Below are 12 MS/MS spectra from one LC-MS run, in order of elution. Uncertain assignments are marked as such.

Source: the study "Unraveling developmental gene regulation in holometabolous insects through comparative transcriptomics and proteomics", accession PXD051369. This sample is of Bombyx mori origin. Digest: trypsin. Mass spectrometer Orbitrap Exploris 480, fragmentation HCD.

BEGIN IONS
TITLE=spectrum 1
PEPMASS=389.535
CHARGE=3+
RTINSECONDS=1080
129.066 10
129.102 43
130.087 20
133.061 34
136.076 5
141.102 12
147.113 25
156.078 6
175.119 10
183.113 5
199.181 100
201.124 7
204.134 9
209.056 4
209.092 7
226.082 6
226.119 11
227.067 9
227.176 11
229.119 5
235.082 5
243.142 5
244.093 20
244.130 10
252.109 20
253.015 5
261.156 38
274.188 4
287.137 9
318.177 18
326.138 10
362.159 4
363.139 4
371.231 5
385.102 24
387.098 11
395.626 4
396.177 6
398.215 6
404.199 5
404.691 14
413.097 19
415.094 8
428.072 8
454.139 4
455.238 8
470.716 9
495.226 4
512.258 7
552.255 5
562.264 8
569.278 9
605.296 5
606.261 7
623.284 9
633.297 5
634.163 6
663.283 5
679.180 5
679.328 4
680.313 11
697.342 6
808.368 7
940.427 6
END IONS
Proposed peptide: LIDQQNH[Carbamidomethyl]NK
Match confidence: favoured, 70%
Runners-up: none
Matched peaks:
129.102: y1-H2O
130.087: y1-NH3
147.113: y1
199.181: a2
227.176: b2
244.130: y2-NH3
261.156: y2
404.691: y6-NH3^2+
455.238: y3
470.716: y7^2+
552.255: y4-NH3
569.278: y4
680.313: y5-NH3
697.342: y5
808.368: y6-NH3
940.427: y7

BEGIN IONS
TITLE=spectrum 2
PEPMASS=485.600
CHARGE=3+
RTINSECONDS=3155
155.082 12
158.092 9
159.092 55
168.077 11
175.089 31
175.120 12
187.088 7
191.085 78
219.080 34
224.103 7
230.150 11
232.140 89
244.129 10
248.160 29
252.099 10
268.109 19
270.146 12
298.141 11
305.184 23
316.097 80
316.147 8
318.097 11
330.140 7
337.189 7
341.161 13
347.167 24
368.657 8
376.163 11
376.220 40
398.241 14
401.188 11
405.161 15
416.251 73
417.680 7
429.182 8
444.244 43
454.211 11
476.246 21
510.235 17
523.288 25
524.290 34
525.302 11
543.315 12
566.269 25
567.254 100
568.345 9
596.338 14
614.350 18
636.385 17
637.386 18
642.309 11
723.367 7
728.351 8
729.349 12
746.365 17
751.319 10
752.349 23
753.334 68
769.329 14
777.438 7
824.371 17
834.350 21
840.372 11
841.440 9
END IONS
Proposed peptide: KDSLVAIS[Dehydrated]QDPATK
Match confidence: outside chance, 35%
Runners-up: none
Matched peaks:
230.150: y2-H2O
244.129: b2
248.160: y2
398.241: y4-H2O
416.251: y4
444.244: b4
525.302: b5-H2O
543.315: b5
596.338: b6-H2O
614.350: b6
642.309: y6-NH3
728.351: y7
841.440: y8

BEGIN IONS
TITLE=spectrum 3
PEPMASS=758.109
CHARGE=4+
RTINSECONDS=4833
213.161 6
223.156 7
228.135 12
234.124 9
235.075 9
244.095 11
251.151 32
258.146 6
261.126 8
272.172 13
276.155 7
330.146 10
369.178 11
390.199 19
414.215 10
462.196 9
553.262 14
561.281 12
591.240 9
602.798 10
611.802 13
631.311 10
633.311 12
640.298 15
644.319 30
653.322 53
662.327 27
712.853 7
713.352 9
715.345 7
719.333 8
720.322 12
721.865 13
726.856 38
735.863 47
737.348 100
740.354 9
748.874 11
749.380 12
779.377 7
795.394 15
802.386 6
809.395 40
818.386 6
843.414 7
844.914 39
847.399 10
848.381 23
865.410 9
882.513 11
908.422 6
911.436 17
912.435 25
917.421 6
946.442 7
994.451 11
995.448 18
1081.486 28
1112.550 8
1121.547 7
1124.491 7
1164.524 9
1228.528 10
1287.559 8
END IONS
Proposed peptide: LHYIGH[Carbamidomethyl]SQGATTFFALM[Oxidation]SEQPSYNEK
Match confidence: favoured, 65%
Runners-up: none
Matched peaks:
223.156: a2
235.075: int(M[Oxidation]S)
244.095: int(NE)
251.151: b2
258.146: y2-H2O
261.126: int(LM[Oxidation])
276.155: y2
369.178: y6^2+
390.199: y3
414.215: b3
462.196: int(PSYN)
553.262: y4
561.281: b10^2+
591.240: int(PSYNE)
602.798: b11-H2O^2+
611.802: b11^2+
640.298: y5
653.322: b12-H2O^2+
662.327: b12^2+
719.333: y6-H2O
720.322: y6-NH3
726.856: b13-H2O^2+
735.863: b13^2+
737.348: y6
809.395: b14^2+
844.914: b15^2+
847.399: y7-H2O
848.381: y7-NH3
865.410: y7
994.451: y8
1081.486: y9
1121.547: b10
1164.524: y10-CH4SO
1228.528: y10

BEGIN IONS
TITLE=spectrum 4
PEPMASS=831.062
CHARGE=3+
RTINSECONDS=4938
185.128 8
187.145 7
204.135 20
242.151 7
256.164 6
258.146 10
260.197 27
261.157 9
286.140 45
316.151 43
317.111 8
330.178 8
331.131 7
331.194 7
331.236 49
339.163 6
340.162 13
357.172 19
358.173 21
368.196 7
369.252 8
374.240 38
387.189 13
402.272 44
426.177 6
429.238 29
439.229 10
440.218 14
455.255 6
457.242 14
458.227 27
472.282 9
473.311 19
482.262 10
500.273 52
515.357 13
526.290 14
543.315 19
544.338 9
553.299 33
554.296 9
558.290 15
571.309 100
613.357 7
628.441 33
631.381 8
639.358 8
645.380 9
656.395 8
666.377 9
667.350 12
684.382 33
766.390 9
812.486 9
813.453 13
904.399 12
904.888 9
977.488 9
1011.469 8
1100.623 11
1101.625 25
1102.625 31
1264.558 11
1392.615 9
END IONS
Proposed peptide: DGLALTLSNDVQGDDGRPAYGDGK[Carbamidomethyl]
Match confidence: outside chance, 35%
Runners-up: none
Matched peaks:
204.135: y1
242.151: int(GLA)
258.146: a3
261.157: y2
286.140: b3
317.111: int(SND)
339.163: b4-H2O
358.173: y3-H2O
543.315: a6
553.299: b6-H2O
571.309: b6
666.377: b7-H2O
904.399: y17^2+
977.488: y9
1011.469: y19^2+
1264.558: y12
1392.615: y13

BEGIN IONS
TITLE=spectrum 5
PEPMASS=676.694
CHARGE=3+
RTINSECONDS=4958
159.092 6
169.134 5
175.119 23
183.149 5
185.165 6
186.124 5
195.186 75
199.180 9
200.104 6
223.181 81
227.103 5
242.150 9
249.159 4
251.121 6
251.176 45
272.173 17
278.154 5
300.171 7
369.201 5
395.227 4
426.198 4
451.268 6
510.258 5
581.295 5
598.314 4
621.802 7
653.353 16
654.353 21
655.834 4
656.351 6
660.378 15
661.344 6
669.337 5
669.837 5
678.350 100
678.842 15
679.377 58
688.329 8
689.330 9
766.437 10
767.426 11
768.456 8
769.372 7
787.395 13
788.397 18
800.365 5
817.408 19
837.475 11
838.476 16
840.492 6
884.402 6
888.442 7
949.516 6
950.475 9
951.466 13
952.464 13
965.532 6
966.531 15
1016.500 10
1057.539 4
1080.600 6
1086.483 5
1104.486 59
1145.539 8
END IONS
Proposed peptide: DSTK[Carbamidomethyl]AQVYIQAIGNLGHR
Match confidence: outside chance, 35%
Runners-up: none
Matched peaks:
175.119: y1
369.201: y3
653.353: y6
688.329: b6
766.437: y7
787.395: b7
837.475: y8
950.475: b8
965.532: y9

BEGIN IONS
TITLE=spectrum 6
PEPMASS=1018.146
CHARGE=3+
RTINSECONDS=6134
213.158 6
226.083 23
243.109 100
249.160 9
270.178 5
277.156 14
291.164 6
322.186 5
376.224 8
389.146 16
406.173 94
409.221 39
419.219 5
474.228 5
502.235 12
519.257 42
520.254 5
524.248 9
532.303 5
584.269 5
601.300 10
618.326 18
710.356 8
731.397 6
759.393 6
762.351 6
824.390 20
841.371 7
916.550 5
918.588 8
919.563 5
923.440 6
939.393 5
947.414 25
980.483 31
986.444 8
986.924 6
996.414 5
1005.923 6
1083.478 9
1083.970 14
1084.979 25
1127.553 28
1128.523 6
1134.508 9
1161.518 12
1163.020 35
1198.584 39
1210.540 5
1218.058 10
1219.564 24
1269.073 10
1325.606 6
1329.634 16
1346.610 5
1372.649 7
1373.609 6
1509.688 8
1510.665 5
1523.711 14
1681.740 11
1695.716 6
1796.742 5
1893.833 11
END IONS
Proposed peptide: unknown

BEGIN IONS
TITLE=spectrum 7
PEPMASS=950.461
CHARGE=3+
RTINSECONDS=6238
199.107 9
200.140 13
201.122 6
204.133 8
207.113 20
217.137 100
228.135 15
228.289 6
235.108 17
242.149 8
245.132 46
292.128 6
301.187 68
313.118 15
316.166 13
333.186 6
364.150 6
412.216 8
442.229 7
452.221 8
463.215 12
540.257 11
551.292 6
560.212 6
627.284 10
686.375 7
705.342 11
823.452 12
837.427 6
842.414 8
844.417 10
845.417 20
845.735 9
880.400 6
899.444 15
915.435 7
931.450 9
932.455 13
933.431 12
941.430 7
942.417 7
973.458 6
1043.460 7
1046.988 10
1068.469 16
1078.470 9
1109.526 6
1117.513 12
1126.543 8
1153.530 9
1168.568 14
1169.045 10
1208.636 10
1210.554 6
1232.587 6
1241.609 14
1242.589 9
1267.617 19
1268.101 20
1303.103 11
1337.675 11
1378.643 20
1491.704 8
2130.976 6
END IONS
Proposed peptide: MIAPTSK[Formyl]FYQYIHDQVGHGAFEPGK
Match confidence: probable, 85%
Runners-up: none
Matched intensity: 52%
Stretches of unproven order: M1-I2, P4-T5, S6-K7, Y9-Y11, Q15-V16, H18-F21, G24-K25
Matched peaks:
199.107: int(PT)
200.140: int(QV-CO)
204.133: y2
217.137: a2
228.135: int(QV)
245.132: b2
292.128: int(YQ)
301.187: y3
316.166: b3
412.216: y4-H2O
442.229: int(PTSK[Formyl])
842.414: y8
899.444: y9
973.458: y17^2+
1046.988: y18^2+
1109.526: y11-NH3
1126.543: y11
1168.568: y20^2+
1210.554: b21^2+
1241.609: y12
1267.617: y22^2+
1303.103: y23^2+
1378.643: y13
1491.704: y14

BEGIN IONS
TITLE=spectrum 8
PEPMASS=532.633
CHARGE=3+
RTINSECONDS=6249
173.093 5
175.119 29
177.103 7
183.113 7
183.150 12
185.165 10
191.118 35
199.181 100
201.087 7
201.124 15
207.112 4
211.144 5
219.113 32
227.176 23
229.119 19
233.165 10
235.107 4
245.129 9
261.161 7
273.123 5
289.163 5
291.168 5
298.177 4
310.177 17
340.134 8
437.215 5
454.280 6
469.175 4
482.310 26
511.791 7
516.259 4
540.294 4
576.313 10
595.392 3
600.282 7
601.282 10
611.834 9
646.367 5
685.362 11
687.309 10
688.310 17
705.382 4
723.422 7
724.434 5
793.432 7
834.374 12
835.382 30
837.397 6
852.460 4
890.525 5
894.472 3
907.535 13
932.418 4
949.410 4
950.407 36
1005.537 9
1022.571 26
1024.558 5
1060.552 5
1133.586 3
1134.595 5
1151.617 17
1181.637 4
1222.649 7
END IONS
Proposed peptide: not identified

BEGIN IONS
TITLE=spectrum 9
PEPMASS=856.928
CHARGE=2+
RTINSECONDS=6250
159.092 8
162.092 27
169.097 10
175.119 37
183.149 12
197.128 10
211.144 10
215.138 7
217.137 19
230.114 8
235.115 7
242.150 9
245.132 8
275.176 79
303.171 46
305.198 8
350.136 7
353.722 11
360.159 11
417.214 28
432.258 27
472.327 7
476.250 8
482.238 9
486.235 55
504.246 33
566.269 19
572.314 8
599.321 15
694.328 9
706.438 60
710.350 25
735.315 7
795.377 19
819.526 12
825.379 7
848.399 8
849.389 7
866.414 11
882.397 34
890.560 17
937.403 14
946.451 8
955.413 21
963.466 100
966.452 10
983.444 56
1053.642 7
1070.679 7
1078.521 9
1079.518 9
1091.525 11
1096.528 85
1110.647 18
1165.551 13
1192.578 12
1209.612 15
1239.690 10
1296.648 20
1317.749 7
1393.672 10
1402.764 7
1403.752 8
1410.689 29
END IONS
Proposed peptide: [Delta:H(2)C(2)]-LYNSILTGDYDSAVR
Match confidence: probable, 85%
Runners-up: none
Matched intensity: 53%
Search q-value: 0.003
Stretches of unproven order: L1-Y2, Y10-D11, S12-V14
Matched peaks:
175.119: y1
197.128: int(LT-H2O)
215.138: int(LT)
275.176: a2
303.171: b2
417.214: b3
432.258: y4
476.250: a4
486.235: b4-H2O
504.246: b4
599.321: b5-H2O
710.350: y6
825.379: y7
882.397: y8
983.444: y9
1078.521: y10-H2O
1079.518: y10-H2O iso1
1096.528: y10
1192.578: y11-NH3
1209.612: y11
1296.648: y12
1393.672: y13-NH3
1410.689: y13

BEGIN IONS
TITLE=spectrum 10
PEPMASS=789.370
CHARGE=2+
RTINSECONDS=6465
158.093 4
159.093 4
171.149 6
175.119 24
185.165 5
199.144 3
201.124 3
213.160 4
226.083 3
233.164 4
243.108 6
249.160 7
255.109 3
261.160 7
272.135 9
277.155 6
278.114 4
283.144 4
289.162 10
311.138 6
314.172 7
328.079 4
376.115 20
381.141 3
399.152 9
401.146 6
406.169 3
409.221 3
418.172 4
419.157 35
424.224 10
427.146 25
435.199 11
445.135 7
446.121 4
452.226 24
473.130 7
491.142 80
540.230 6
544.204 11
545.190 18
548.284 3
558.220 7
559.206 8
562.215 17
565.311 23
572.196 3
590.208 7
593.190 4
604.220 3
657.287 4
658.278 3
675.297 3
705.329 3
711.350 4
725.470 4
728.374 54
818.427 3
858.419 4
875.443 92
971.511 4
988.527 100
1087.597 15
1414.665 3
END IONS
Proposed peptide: YDN[Ammonia-loss]DVLFYIYNR
Match confidence: favoured, 70%
Runners-up: none
Matched peaks:
158.093: y1-NH3
175.119: y1
185.165: int(VL-CO)
213.160: int(VL)
233.164: int(LF-CO)
249.160: int(YI-CO)
261.160: int(LF)
272.135: y2-NH3
277.155: int(YI)
278.114: int(YN)
283.144: int(FY-CO)
289.162: y2
311.138: int(FY)
328.079: int(DN[Ammonia-loss]D)
376.115: b3
424.224: int(LFY)
427.146: int(DN[Ammonia-loss]DV)
435.199: y3-NH3
452.226: y3
473.130: b4-H2O
491.142: b4
548.284: y4-NH3
562.215: a5
565.311: y4
572.196: b5-H2O
590.208: b5
711.350: y5-NH3
728.374: y5
858.419: y6-NH3
875.443: y6
988.527: y7
1087.597: y8
1414.665: y11

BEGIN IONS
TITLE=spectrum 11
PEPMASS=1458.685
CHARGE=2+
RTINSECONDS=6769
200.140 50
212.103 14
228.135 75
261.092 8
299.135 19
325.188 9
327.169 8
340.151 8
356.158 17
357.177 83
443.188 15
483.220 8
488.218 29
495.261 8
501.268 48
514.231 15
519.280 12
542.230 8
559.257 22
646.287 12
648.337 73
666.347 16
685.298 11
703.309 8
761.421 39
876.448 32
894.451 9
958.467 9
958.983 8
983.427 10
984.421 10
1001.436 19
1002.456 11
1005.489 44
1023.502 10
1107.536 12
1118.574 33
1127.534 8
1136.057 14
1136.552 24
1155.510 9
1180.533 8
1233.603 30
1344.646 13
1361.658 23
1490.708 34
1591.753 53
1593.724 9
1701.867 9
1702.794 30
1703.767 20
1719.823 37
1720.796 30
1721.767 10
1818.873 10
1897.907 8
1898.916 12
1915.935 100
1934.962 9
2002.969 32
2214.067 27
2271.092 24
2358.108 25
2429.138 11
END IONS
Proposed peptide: unassigned

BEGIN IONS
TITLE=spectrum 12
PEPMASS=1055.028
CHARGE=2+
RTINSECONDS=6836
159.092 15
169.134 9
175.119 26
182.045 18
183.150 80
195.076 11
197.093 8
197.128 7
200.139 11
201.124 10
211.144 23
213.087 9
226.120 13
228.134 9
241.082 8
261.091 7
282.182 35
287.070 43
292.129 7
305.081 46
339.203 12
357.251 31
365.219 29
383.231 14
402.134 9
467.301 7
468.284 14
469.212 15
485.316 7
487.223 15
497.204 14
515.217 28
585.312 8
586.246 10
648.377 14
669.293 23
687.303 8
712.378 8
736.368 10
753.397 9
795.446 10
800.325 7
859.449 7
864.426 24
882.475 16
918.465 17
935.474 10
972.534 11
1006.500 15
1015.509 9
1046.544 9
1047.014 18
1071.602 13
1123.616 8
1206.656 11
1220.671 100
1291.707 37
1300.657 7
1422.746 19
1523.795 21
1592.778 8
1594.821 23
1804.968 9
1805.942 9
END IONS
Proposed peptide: [Acetyl]-DM[Oxidation]PIATMAPGALSFYQPLK
Match confidence: favoured, 75%
Runners-up: none
Matched peaks:
183.150: int(PI-CO)
201.124: int(LS)
211.144: int(PI)
226.120: int(QP)
241.082: b2-CH4SO
282.182: int(PIA)
287.070: b2-H2O
292.129: int(YQ)
305.081: b2
339.203: int(QPL)
357.251: y3
383.231: int(PIAT)
402.134: b3
467.301: y4-H2O
468.284: y4-NH3
487.223: a4
497.204: b4-H2O
515.217: b4
585.312: int(PIATMA)
648.377: y5
669.293: b6-H2O
687.303: b6
753.397: y14-H2O^2+
795.446: y6
882.475: y7
1123.616: y10
1220.671: y11
1291.707: y12
1422.746: y13
1523.795: y14
1594.821: y15
1804.968: y17